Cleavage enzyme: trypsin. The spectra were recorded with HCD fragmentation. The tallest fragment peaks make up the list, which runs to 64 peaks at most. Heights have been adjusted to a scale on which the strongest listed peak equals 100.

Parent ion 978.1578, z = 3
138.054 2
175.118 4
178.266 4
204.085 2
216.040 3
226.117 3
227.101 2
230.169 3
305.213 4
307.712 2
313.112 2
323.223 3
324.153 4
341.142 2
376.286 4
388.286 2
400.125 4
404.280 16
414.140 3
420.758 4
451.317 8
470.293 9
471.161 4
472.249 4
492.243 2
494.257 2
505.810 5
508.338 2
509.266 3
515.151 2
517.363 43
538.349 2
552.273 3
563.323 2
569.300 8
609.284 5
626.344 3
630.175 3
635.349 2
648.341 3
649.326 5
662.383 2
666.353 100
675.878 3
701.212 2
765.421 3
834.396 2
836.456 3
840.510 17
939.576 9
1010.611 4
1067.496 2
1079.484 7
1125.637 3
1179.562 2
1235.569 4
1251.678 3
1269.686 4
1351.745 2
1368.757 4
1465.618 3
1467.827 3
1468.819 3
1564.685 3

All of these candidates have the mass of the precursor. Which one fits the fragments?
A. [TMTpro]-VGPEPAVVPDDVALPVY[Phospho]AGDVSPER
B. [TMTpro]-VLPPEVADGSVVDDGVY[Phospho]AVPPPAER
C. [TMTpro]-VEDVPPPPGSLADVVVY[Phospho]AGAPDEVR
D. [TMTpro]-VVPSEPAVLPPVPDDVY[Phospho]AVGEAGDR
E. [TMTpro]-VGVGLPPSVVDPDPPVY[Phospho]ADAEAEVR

B - [TMTpro]-VLPPEVADGSVVDDGVY[Phospho]AVPPPAER.

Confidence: high, 99%
Fragment matches:
- 666.353: y6
- 517.363: b2
- 840.510: b5
- 404.280: b1
- 939.576: b6
- 569.300: y5
- 1079.484: y9
- 609.284: y11-18^2
- 649.326: y6-17
- 305.213: intact tag
- 175.118: y1
- 324.153: internal-PPE
- 471.161: internal-GVY[Phospho]A
- 1235.569: y11
- 1269.686: b10
- 376.286: a1
- 472.249: y4
- 400.125: internal-GVY[Phospho]
- 1368.757: b11
- 1010.611: b7
- 1251.678: b10-18
- 1465.618: y13
- 1564.685: y14
- 1125.637: b8
- 836.456: y8
- 414.140: internal-VY[Phospho]A
- 1468.819: b12+i
- 765.421: y7
- 552.273: y5-17
- 648.341: y6-18
- 216.040: imm Y(ph)
- 1467.827: b12
- 492.243: internal-PPPAE
- 494.257: internal-PPEVA
- 515.151: internal-DGVY[Phospho]
- 227.101: internal-PE